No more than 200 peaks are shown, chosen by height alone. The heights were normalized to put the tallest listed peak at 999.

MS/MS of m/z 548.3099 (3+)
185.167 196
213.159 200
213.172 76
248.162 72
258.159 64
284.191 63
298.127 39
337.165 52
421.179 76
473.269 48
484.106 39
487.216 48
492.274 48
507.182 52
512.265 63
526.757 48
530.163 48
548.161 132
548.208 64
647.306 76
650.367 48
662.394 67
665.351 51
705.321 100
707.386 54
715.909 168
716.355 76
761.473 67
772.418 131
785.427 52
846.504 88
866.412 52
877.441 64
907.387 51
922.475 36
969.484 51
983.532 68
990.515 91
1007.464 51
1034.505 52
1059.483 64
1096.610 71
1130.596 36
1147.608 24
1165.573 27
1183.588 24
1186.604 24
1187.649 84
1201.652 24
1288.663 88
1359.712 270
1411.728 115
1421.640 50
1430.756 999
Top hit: VLAATGFHGDVLTLTK
P(correct): 99%
Mods: none
Calculated monoisotopic mass: 1641.9090 Da
Matched intensity: 51%
Bonds covered: 10 of 15
Source protein: Proteasome prosome macropain subunit beta (D915_003106, A0A4E0RWQ7)
Location: 56-71
Species: Fasciola hepatica
Annotation: a2 185.167 | b2 213.159 | y2 248.162 | b3 284.191 | y9^2+ 492.274 | y14-NH3^2+ 707.386 | y15^2+ 772.418 | y8 846.504 | b10 969.484 | y9 983.532 | y10 1130.596 | y11 1187.649 | y12 1288.663 | y13 1359.712 | y14 1430.756

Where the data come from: This sample is of Fasciola hepatica origin. The study characterises the protein cargo of extracellular vesicles released in vitro by adult Fasciola hepatica and isolated by a gravity flow dialysis method, comparing it with vesicles from differential centrifugation, and tests their immunomodulatory effects on murine dendritic cells. The deposited data are a shotgun proteomics identification of the gravity-flow vesicles. Recorded for this sample: material: extracellular vesicles from excretory-secretory products; time: adult stage, 5 h culture; extract: gravity flow dialysis isolation. The peptides result from digestion with trypsin.